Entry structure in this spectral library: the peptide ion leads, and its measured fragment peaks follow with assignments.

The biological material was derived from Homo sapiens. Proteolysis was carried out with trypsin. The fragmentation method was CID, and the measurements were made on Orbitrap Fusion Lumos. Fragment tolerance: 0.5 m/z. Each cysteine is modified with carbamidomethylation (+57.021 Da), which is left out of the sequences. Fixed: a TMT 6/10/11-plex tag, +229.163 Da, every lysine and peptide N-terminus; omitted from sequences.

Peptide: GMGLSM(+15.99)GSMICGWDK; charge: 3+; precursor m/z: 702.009
(376.3;51) (y1+);(447.6;27) (y5++)
(474.8;18) (b8-H2O++);(483.8;14) (b8++)
(491.3;85) (y2+);(504.4;21) (y6++)
(540.3;51) (b9-H2O++);(549.2;23) (b9++)
(578.0;24);(588.3;25) (b4+)
(605.9;100) (b10++);(614.5;12)
(640.3;11);(651.5;27)
(657.5;10);(665.6;12)
(668.9;11);(675.3;10) (b5+)
(677.3;48) (y3+);(686.0;69) (b11++)
(690.2;18);(714.4;17) (b12++)
(724.0;10);(734.4;77) (y4+)
(735.4;11) (y4+ isotope);(793.5;23)
(807.5;77) (b13++);(822.3;10) (b6+)
(856.1;10) (b14-H2O++);(864.7;21) (b14++)
(894.4;65) (y5+);(895.4;16) (y5+ isotope)
(948.5;10);(966.5;15) (b8+)
(1007.5;17) (y6+);(1041.5;10)
(1097.4;42) (b9+);(1098.5;11) (b9+ isotope)
(1210.6;36) (b10+);(1211.6;12) (b10+ isotope)
Confidence: 99%

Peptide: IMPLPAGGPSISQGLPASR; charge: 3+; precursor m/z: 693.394
(343.2;2) (b1+);(386.2;3)
(430.2;97) (y4+);(431.2;7) (y4+ isotope)
(474.3;4) (b2+);(483.8;4)
(543.3;9) (y5+);(556.9;16) (y11++)
(562.1;3);(566.9;11) (b10-H2O++)
(576.0;3) (b10++);(585.3;6) (y12++)
(600.4;18) (y6+);(601.3;2) (y6+ isotope)
(604.4;3);(614.0;4) (y13++)
(623.4;52) (b11-H2O++);(632.4;8) (b11++)
(666.9;3) (b12-H2O++);(675.8;9) (b12++)
(681.5;4);(683.6;2)
(684.5;20) (b4+);(685.5;2) (b4+ isotope)
(728.4;6) (y7+);(740.1;4) (b13++)
(768.5;64) (b14++);(797.4;5) (y8-H2O+)
(811.1;6);(815.5;28) (y8+)
(816.4;7) (y8+ isotope);(825.1;100) (b15++)
(852.5;11) (b6+);(909.5;7) (b7+)
(928.5;3) (y9+);(952.7;2) (b18++)
(965.5;8);(966.5;16) (b8+)
(1112.6;3) (y11+);(1263.7;9) (b11+)
Confidence: 99%

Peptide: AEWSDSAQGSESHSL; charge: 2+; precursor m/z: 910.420
(356.2;7) (y3+);(430.3;8) (b2+)
(716.3;12) (y7+);(717.3;8)
(778.7;14);(787.8;30)
(792.9;51);(801.7;49)
(818.4;40) (b5+);(819.4;33)
(822.4;12);(827.3;10) (y8-NH3+)
(831.3;21);(836.4;29)
(844.7;14);(845.4;100) (b14++)
(854.3;17);(878.8;9)
(884.0;6);(887.0;8)
(893.0;34);(901.9;55)
(976.4;11) (b7+);(977.4;13)
(985.4;6) (y10-NH3+);(1002.5;17) (y10+)
(1003.4;20);(1036.6;9)
(1087.4;9);(1104.5;17) (b8+)
(1105.5;28);(1162.5;11)
(1249.6;12);(1360.5;7) (b11-NH3+)
(1377.6;15) (b11+);(1378.6;44)
(1391.6;9);(1447.6;19) (b12-NH3+)
(1464.7;11) (b12+);(1465.6;47)
Confidence: 99%

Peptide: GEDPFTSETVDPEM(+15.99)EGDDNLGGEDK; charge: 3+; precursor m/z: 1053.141
(376.3;5) (y1+);(491.3;5) (y2+)
(531.3;8) (b3+);(588.5;10)
(638.0;15);(677.4;9) (y4+)
(734.4;25) (y5+);(735.3;11) (y5+ isotope)
(763.0;9) (y12++);(775.4;6) (b5+)
(847.5;8) (y6+);(858.5;6) (b6-H2O+)
(867.1;9) (y14-H2O++);(875.8;33) (y14++)
(876.4;68) (b6+);(877.6;5) (b6+ isotope)
(906.4;8);(924.7;6)
(925.4;5);(933.7;100) (y15++)
(983.1;7) (y16++);(1033.7;16) (y17++)
(1041.6;6) (b17++);(1092.5;9) (b8+)
(1093.5;6) (b8+ isotope);(1141.8;5) (y19++)
(1175.5;4) (b9-H2O+);(1192.5;5) (y20++)
(1193.5;4);(1203.9;5)
(1212.9;49) (b20++);(1248.6;9) (y10+)
(1249.5;6) (y10+ isotope);(1292.6;52) (b10+)
(1293.6;43) (b10+ isotope);(1407.6;38) (b11+)
(1408.6;33) (b11+ isotope);(1409.4;5)
(1865.8;8) (y15+);(1866.7;10) (y15+ isotope)
Confidence: 99%